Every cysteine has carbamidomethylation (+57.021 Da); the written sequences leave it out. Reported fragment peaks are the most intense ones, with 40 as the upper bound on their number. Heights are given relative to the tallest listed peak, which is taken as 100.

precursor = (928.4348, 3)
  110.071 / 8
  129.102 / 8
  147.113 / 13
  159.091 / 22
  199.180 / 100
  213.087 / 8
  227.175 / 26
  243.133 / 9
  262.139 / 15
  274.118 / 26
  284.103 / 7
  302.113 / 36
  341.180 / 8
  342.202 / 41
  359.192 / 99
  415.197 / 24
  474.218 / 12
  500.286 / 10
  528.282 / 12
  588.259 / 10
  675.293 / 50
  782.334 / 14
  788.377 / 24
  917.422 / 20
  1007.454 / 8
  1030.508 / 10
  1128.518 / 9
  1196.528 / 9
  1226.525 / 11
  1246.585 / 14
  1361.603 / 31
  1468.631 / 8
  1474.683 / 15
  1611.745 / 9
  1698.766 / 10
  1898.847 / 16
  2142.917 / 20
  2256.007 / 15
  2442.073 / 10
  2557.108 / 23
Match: LIDWLEDAESHLDSELEISNDPDK
Confidence: near certain
Mods: none | Neutral mass: 2782.283 Da | Order not fixed by the main ion series: A8-E9, S14-E15
Labelled peaks: 199.180 a(2) | 359.192 y(3) | 675.293 y(6) | 342.202 b(3) | 302.113 internal DW | 1361.603 y(12) | 227.175 b(2) | 274.118 internal DW-CO | 415.197 internal IDW | 788.377 y(7) | 2557.108 y(22) | 159.091 imm(W) | 917.422 y(8) | 2142.917 y(19) | 1898.847 y(17) | 2256.007 y(20) | 262.139 y(2) | 1474.683 y(13) | 1246.585 y(11) | 147.113 y(1) | 474.218 y(4) | 528.282 b(4) | 588.259 y(5) | 2442.073 y(21) | 500.286 a(4) | 1698.766 y(15) | 1030.508 y(9) | 1611.745 y(14) | 1128.518 y(20)++ | 243.133 internal LE | 341.180 y(3)-H2O | 110.071 imm(H) | 1007.454 y(18)++ | 213.087 internal DP | 129.102 y(1)-H2O

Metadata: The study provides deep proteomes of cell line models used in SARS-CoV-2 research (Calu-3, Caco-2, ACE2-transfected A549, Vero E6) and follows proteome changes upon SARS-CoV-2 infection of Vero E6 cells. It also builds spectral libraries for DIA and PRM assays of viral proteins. Experimental condition: material: cells. Enzyme: trypsin. For these measurements the instrument was Orbitrap Fusion Lumos.